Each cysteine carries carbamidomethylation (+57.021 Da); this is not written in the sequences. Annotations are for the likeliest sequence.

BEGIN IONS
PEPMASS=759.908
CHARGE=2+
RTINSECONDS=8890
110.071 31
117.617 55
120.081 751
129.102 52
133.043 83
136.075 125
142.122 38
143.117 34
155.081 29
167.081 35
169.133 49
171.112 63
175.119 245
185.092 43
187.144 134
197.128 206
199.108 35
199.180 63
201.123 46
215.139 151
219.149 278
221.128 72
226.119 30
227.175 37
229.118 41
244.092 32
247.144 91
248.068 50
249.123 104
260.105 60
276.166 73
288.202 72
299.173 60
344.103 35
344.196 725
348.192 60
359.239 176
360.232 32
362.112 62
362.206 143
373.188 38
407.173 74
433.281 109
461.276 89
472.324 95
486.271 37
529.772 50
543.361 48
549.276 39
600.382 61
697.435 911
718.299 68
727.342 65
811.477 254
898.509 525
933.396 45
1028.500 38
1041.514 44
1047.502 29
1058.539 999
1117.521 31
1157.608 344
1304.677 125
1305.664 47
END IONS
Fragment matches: 1058.539 y10, 697.435 y7, 120.081 imm(F), 344.196 b3-H2O, 898.509 y9, 1157.608 y11, 219.149 internal FV-CO, 811.477 y8, 175.119 y1, 197.128 b2-H2O, 359.239 y3, 215.139 b2, 362.206 b3, 187.144 a2, 1304.677 y12, 433.281 a4, 249.123 internal TF, 472.324 y4, 247.144 internal FV, 461.276 b4, 133.043 imm(C(cam)), 407.173 internal FVC, 288.202 y2, 221.128 internal TF-CO, 362.112 internal CSN, 600.382 y6, 348.192 internal TFV, 260.105 internal VC, 529.772 y10++, 248.068 internal CS, 543.361 y5, 1041.514 y10-NH3, 344.103 internal CSN-H2O, 226.119 internal PGA, 155.081 internal PG
Ranked matches: {"LTFVCSNPGAIALR": "very strong"}
Chemical formula: C67H111N19O19S; Calculated monoisotopic mass: 1517.8024 Da; Intensity explained: 84%; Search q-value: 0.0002; Order not shown by the fragments: L1-T2

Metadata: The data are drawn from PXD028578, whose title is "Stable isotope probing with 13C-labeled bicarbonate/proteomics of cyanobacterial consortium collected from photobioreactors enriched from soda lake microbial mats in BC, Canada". Sampled organism(s): Phormidium sp. OSCR. Sample conditions: material: cell pellet; treatment: 13C-bicarbonate (2% 13C); setting: stirred photobioreactor, 16:8 h light:dark. Digestion: trypsin. Spectra from Q Exactive, fragmentation method HCD.